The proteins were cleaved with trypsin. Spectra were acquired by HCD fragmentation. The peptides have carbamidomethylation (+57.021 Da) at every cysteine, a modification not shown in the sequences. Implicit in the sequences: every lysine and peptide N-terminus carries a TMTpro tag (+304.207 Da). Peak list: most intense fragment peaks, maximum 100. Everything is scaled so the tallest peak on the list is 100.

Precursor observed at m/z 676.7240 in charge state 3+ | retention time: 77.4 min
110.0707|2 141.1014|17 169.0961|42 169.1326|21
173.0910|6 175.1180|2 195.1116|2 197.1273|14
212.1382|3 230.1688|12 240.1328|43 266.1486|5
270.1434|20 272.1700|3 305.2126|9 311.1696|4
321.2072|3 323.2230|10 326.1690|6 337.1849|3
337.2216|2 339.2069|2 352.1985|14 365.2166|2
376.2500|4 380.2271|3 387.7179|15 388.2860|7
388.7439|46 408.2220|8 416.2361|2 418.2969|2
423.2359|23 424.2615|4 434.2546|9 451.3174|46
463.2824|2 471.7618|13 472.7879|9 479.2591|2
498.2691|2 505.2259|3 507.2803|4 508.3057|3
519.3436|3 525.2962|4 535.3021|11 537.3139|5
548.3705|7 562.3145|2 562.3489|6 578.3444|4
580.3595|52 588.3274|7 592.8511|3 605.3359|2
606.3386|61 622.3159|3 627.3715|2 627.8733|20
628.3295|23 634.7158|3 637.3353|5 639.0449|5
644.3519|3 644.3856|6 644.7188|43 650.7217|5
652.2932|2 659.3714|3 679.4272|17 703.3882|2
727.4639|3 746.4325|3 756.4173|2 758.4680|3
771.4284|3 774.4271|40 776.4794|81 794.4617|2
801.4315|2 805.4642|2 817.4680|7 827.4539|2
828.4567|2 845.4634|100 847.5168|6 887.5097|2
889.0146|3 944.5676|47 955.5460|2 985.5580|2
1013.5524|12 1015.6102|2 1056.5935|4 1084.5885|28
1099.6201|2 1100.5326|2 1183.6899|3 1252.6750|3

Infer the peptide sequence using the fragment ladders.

The precursor, m/z 676.7240 with charge state 3+, has neutral mass 2027.150 Da.

From a start of water plus a proton (19.018), the y ions read from the C-terminal end:
y1 451.3174: +432.2996 = K(+304.21)
y2 580.3595: +129.0421 = E
y3 679.4272: +99.0677 = V
y4 776.4794: +97.0522 = P
y5 847.5168: +71.0374 = A
y6 944.5676: +97.0508 = P
y7 1015.6102: +71.0426 = A
y9 1183.6899: +168.0797 = a gap, perhaps A + P
From the last y ion up to MH+: 844.47 = residues not identified by this step

b series, read from the N-terminus, starting from a proton (1.007):
b1 434.2546: +433.2473 = E with the terminal +304.21
b2 535.3021: +101.0475 = T
b3 606.3386: +71.0365 = A
b4 703.3882: +97.0496 = P
b5 774.4271: +71.0389 = A
b6 845.4634: +71.0363 = A
b8 1013.5524: +168.0890 = a gap, perhaps A + P
b9 1084.5885: +71.0361 = A
b11 1252.6750: +168.0865 = a gap, perhaps A + P

What the steps support is ETAPAA{168.0890}APAPVEK; they leave the rest open.

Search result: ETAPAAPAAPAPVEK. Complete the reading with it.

The gap of 168.0890 is PA, calculated 168.090.
Calculated mass 2027.155 Da; observed 2027.150 Da.

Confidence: firm, 99%
Annotation:
* 141.10 = internal-AP-CO
* 169.10 = internal-AP
* 169.13 = internal-PV-CO
* 173.09 = internal-TA
* 197.13 = internal-PV
* 240.13 = internal-APA
* 266.15 = internal-PAP
* 270.14 = internal-TAP
* 305.21 = cleaved tag
* 311.17 = internal-APAA
* 326.17 = internal-PVE
* 337.18 = internal-PAAP
* 365.22 = internal-PAPV
* 380.23 = y4-NH3++
* 388.74 = y4++
* 408.22 = internal-PAAPA
* 424.26 = y5++
* 434.25 = b1+
* 451.32 = y1+
* 472.79 = y6++
* 479.26 = internal-PAAPAA
* 508.31 = y7++
* 535.30 = b2+
* 562.35 = y2-H2O+
* 578.34 = a3+
* 580.36 = y2+
* 588.33 = b3-H2O+
* 606.34 = b3+
* 627.87 = y10++
* 679.43 = y3+
* 703.39 = b4+
* 746.43 = a5+
* 756.42 = b5-H2O+
* 758.47 = y4-H2O+
* 774.43 = b5+
* 776.48 = y4+
* 817.47 = a6+
* 827.45 = b6-H2O+
* 828.46 = b6-H2O+ isotope
* 845.46 = b6+
* 847.52 = y5+
* 944.57 = y6+
* 985.56 = a8+
* 1013.55 = b8+
* 1015.61 = y7+
* 1056.59 = a9+
* 1084.59 = b9+
* 1183.69 = y9+
* 1252.68 = b11+